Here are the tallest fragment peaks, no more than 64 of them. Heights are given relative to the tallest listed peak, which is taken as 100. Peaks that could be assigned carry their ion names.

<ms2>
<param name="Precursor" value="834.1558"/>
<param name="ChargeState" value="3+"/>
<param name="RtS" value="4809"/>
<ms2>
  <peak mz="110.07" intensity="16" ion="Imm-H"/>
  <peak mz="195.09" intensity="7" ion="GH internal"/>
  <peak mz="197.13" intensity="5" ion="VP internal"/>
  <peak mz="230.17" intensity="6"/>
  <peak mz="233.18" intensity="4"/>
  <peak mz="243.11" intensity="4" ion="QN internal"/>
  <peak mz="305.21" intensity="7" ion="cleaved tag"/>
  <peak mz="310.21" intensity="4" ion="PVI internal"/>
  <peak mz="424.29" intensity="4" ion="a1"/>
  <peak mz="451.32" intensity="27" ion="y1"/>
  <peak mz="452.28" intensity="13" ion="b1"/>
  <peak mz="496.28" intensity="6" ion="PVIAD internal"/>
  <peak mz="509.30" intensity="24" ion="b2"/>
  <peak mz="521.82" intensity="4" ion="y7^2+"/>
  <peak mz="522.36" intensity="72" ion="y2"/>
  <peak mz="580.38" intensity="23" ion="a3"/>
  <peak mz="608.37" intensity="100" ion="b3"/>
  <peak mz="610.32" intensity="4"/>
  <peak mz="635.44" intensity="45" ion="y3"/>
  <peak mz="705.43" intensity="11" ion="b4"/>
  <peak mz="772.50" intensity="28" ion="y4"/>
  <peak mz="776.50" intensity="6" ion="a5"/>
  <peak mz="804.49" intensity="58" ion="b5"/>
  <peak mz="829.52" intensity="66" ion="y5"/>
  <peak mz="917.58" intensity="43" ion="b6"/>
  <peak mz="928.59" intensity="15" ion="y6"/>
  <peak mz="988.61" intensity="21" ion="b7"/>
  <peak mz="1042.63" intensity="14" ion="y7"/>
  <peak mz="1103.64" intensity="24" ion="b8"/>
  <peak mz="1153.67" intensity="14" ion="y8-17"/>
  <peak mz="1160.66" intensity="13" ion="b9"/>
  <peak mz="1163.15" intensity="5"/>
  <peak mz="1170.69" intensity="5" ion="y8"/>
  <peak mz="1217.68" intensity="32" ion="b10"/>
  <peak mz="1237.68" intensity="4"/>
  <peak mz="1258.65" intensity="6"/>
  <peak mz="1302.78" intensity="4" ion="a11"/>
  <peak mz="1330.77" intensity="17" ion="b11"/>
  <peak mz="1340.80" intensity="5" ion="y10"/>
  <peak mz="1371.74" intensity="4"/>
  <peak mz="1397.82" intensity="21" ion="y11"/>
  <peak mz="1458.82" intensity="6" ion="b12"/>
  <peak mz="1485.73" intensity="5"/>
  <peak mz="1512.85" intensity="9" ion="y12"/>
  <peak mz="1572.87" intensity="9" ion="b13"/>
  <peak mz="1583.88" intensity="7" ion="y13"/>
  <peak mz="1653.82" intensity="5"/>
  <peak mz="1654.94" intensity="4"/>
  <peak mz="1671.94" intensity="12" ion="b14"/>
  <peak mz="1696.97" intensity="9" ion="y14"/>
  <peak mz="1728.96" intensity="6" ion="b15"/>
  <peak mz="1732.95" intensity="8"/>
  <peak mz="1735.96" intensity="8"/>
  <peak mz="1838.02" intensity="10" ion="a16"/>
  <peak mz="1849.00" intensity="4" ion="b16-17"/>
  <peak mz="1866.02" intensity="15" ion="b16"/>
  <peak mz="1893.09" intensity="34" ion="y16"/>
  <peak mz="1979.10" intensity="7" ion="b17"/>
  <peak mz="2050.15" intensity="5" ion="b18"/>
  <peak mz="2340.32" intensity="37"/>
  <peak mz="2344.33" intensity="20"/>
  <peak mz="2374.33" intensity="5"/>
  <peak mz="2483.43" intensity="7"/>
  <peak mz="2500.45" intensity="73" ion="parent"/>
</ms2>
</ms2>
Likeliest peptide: [TMTpro]-FGVPVIADGGIQNVGHIAK[TMTpro]
Confidence: 99%
Mods: a TMTpro tag on the N-terminus and a TMTpro tag on K19
Formula: C102[13C]14H188N26[15N]4O30
Calculated mass: 2499.4459 Da
Share of listed intensity explained: 88%
Protein: Inosine-5'-monophosphate dehydrogenase 2 (Impdh2, E9PU28)
Location: 357-375
Organism: Rattus norvegicus
Observed mass: 2499.446 Da

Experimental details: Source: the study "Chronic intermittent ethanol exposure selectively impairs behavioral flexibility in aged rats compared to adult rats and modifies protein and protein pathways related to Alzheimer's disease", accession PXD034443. The biological source of the sample is Rattus norvegicus. The digestion used trypsin. Instrument = Q Exactive HF.